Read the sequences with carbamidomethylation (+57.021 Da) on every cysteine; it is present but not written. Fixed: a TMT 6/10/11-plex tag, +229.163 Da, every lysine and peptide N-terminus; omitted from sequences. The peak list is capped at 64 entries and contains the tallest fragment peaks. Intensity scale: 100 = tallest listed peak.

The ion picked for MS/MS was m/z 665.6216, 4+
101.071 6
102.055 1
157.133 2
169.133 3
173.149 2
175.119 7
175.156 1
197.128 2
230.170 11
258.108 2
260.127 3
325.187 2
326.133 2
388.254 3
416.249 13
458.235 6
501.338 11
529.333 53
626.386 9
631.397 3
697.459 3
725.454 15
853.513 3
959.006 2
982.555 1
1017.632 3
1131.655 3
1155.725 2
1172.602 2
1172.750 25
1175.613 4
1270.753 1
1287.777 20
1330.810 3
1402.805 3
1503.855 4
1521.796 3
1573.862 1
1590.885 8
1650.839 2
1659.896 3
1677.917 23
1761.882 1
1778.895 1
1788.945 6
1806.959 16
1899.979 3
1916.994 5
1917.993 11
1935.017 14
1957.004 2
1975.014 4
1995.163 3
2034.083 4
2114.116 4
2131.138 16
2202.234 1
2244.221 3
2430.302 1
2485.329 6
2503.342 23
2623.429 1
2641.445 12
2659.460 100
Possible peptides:
#1 WLPVQESSTDDKKPGER (confident)
Modifications: only the fixed ones; Chemical formula: C109[13C]12H194N27[15N]3O36; Theoretical neutral mass: 2658.4586 Da; Explained intensity: 82%; Bonds covered: 13 of 16; Protein: Signal peptidase complex subunit 1 (SPCS1, Q9Y6A9); Residues: 144-160; Taxon: Homo sapiens; Neutral mass: 2658.457 Da; Order not shown by the fragments: P14-E16
Fragment matches: 175.119: y1, 458.235: y4, 1172.750: y6, 1287.777: y7, 1402.805: y8, 1503.855: y9, 1590.885: y10, 1677.917: y11, 1806.959: y12, 1935.017: y13, 2034.083: y14, 2131.138: y15, 2244.221: y16, 416.249: b1, 529.333: b2, 626.386: b3, 725.454: b4, 853.513: b5, 982.555: b6, 2202.234: b13, 1155.725: y6-NH3, 1270.753: y7-NH3, 1573.862: y10-NH3, 1659.896: y11-H2O, 1788.945: y12-H2O, 1916.994: y13-H2O, 1917.993: y13-NH3, 959.006: y13-H2O++, 2114.116: y15-NH3, 388.254: a1, 501.338: a2, 697.459: a4, 2659.460: precursor, 169.133: internal PV-CO, 197.128: internal PV, 258.108: internal QE, 325.187: internal PVQ, 101.071: immonium Q, 102.055: immonium E, 230.170: cleaved tag

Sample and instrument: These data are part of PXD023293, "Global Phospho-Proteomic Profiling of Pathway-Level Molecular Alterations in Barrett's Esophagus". Sampled organism(s): Homo sapiens. Conditions of this sample: material: esophageal biopsy; multiplexed: Barrett's esophagus, paired adjacent normal and non-Barrett's control biopsies. The enzyme used for digestion was trypsin. The instrument used was Q Exactive HF-X. Fragment m/z values are singly charged equivalents where a charge could be assigned, and as recorded otherwise.